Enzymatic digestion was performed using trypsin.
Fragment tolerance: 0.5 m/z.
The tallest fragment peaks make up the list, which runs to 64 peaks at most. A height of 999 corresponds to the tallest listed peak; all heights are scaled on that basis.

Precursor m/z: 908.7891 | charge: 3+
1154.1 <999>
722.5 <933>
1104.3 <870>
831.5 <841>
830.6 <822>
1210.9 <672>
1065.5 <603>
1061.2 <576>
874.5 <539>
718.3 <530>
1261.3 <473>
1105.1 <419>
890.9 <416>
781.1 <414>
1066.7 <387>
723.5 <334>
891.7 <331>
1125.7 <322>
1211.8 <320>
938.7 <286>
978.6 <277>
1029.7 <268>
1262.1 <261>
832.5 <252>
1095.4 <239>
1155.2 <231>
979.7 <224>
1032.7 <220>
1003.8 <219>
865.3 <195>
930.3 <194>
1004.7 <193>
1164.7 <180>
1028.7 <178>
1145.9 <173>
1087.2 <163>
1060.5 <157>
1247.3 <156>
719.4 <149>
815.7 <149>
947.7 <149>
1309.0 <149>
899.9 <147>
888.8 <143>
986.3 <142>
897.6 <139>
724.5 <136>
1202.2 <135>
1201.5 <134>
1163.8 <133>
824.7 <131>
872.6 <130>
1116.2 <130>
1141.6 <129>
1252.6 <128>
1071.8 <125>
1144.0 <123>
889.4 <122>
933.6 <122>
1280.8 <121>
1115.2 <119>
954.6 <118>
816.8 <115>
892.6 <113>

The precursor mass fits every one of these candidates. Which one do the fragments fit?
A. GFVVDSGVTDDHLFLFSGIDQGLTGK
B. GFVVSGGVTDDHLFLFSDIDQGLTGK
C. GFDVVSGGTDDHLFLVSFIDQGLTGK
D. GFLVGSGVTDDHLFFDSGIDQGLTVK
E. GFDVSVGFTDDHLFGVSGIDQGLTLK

C
In terms of matched b and y ions, the counts are 14 for A, 10 for B, 17 for C, 8 for D and 4 for E.

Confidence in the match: secure, 99%
Assignments:
718.3	y7
781.1	b15++
830.6	b16++
831.5	y8
832.5	y8 M+1
947.7	b18++
978.6	y9
1003.8	y18++ or b19++
1060.5	y20++
1065.5	y10
1066.7	y10 M+1
1104.3	y21++
1125.7	b21++
1164.7	y11
1210.9	b23++
1261.3	b24++